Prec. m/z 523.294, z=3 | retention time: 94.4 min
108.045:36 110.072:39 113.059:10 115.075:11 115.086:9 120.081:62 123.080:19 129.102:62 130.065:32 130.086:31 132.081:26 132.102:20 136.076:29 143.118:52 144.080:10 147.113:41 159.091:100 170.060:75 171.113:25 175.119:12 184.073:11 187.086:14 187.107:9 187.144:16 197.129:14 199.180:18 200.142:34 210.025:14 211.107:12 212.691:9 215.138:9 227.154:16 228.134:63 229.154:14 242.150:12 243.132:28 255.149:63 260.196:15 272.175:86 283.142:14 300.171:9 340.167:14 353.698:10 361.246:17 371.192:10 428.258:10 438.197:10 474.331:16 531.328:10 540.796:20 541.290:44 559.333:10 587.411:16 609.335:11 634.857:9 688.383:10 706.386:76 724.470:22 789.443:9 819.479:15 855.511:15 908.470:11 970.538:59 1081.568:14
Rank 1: WLGLQN(deam)MHLLTLK (0.99)
Modified residues: deamidation on N6; Molecular formula: C73H118N18O18S; Calculated mass: 1566.8592 Da; Intensity explained: 40%; Bonds covered: 9 of 12; From protein: Microfibril-associated glycoprotein 4 (MFAP4, P55083); Protein positions: 111-123; Measured neutral mass: 1566.860 Da
Ions assigned: [(110.072, "imm H"), (129.102, "y1-H2O"), (130.086, "y1-NH3"), (147.113, "y1"), (159.091, "imm W"), (229.154, "y4-NH3++"), (260.196, "y2"), (272.175, "a2"), (300.171, "b2"), (361.246, "y3"), (428.258, "y7++"), (474.331, "y4"), (540.796, "y9-H2O++"), (541.290, "y9-NH3++"), (587.411, "y5"), (634.857, "y11++"), (724.470, "y6"), (855.511, "y7"), (970.538, "y8"), (1081.568, "y9-NH3")]

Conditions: Organism of origin: Homo sapiens. Experimental condition: material: lung tissue; clinical group: adjacent non-malignant lung tissue; method: nanoLC-MS/MS, Q Exactive Plus, data-dependent, label-free. MS/MS fragmentation: HCD.